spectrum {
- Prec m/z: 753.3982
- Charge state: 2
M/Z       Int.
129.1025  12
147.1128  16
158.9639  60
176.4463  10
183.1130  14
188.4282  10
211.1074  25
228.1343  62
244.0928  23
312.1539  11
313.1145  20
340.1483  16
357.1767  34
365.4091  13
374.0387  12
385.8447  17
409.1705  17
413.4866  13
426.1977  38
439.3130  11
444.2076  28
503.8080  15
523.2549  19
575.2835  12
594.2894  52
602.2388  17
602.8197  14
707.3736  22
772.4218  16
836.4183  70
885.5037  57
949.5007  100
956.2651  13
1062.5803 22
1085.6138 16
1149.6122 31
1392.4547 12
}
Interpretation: LNESIIEIAM[Oxidation]SAAK (very high)
Theoretical neutral mass: 1504.7807 Da
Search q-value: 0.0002
From protein: Acetoacetyl-CoA thiolase (NVIE_020330, A0A060HM92)
Species: Nitrososphaera viennensis
Observed mass: 1504.782 Da
Residues whose order the peaks leave open: L1-N2, M10-A13
Fragment annotation: 147.1128 is y1, 523.2549 is y5, 594.2894 is y6, 707.3736 is y7, 836.4183 is y8, 949.5007 is y9, 1062.5803 is y10, 1149.6122 is y11, 228.1343 is b2, 357.1767 is b3, 444.2076 is b4, 129.1025 is y1-H2O, 772.4218 is y8-CH4SO, 885.5037 is y9-CH4SO, 1085.6138 is y11-CH4SO, 211.1074 is b2-NH3, 340.1483 is b3-NH3, 426.1977 is b4-H2O, 244.0928 is int(NE)

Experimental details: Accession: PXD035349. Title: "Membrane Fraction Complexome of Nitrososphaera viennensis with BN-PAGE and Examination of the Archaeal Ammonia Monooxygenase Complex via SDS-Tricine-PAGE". Sample organism: Nitrososphaera viennensis EN76. Sample details: strain: EN76; material: membrane fraction; medium: freshwater medium with ammonium chloride and pyruvate; setting: continuous bioreactor culture; extract: n-dodecyl-beta-D-maltoside solubilised membrane proteins, gel bands. The digesting enzyme was trypsin. The instrument used was Q Exactive HF. The software merged each recognised isotope cluster into one peak at charge 1.